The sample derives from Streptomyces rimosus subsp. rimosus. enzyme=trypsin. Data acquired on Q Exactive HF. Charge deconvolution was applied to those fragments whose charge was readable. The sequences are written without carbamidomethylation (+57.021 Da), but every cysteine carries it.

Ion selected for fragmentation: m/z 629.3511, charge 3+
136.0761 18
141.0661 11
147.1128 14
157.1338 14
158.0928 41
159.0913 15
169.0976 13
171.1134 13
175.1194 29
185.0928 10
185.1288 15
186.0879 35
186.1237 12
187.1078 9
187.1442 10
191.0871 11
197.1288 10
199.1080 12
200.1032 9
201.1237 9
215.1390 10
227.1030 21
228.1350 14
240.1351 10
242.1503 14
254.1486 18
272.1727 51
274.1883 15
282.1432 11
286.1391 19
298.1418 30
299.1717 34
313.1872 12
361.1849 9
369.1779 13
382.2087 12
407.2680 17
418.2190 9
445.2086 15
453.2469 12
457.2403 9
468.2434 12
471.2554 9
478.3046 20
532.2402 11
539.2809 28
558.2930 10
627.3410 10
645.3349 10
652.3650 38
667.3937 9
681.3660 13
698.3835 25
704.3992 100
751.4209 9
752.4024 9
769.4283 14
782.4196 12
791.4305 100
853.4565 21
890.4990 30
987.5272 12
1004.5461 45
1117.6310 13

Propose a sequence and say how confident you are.
NALSALGAALNVSPEAFLK
Reliability: near certain, 99%

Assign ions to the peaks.
147.1128 is y1 | 157.1338 is int. AL-CO | 158.0928 is a2 | 169.0976 is int. VS-H2O | 171.1134 is int. LG | 185.0928 is int. SP | 185.1288 is int. AL | 186.0879 is b2 | 187.1078 is int. VS | 199.1080 is int. PE-CO | 200.1032 is int. GAA | 201.1237 is int. LS | 227.1030 is int. PE | 228.1350 is int. LN | 242.1503 is int. ALG | 282.1432 is b3-NH3 | 298.1418 is int. PEA | 299.1717 is b3 | 313.1872 is int. ALGA | 369.1779 is b4-NH3 | 407.2680 is y3 | 445.2086 is int. PEAF | 457.2403 is b5 | 478.3046 is y4 | 558.2930 is int. PEAFL | 627.3410 is b7 | 681.3660 is b8-NH3 | 698.3835 is b8 | 704.3992 is y6 | 752.4024 is b9-NH3 | 769.4283 is b9 | 791.4305 is y7 | 890.4990 is y8 | 987.5272 is y9-NH3 | 1004.5461 is y9 | 1117.6310 is y10

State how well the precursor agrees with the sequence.
Theoretical m/z = 629.3509, thus error = +0.3 ppm.

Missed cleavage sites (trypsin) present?
Missed sites: 0.

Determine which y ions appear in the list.
y1, y3, y4, y6, y7, y8, y9 and y10.

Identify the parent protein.
Thioredoxin-like fold domain-containing protein (SRIMR7_30705, A0ABY3Z8A5), residues 148 to 166.